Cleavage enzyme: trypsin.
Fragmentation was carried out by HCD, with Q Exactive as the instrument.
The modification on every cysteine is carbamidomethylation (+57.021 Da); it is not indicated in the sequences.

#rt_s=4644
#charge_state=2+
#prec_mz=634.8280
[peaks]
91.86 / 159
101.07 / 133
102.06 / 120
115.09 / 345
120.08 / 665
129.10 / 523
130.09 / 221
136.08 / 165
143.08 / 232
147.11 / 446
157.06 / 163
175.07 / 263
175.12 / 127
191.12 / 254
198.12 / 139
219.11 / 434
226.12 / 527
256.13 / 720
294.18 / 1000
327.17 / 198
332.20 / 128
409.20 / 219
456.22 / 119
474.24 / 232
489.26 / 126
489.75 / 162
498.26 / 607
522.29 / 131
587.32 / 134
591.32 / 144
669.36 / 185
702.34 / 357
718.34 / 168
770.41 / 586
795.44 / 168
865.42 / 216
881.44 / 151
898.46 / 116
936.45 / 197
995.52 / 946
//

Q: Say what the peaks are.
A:
y1 +K 147.11
y2 +F 294.18
y3 +D 409.20
y4 +I 522.29
y5 +F 669.36
y6 +T 770.41
y7 +Q 898.46
y8 +P 995.52
y8 2+ 498.26
b2 +SS 175.07
y1-H2O 129.10
y1-NH3 130.09
y7-NH3 881.44
y8-H2O 2+ 489.26
y8-NH3 2+ 489.75
b2-H2O 157.06
b3-H2O 256.13
internal PQ-CO 198.12
internal PQ 226.12
internal PQT 327.17
internal PQTF 474.24
internal PQTFI 587.32
imm(Q) 101.07
imm(F) 120.08

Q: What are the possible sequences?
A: SSVPQTFIDFK
Estimated confidence: 0.99
Alternatives: none found

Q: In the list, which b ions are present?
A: b2.

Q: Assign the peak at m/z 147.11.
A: Assignment for m/z 147.11: y1, i.e. the last residue (K), charge 1+.

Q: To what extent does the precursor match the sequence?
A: The calculated value is m/z 634.8297, and the resulting error is -2.7 ppm.

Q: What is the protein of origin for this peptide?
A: Hsp90 co-chaperone Cdc37 (CDC37, P06101), residues 218 to 228.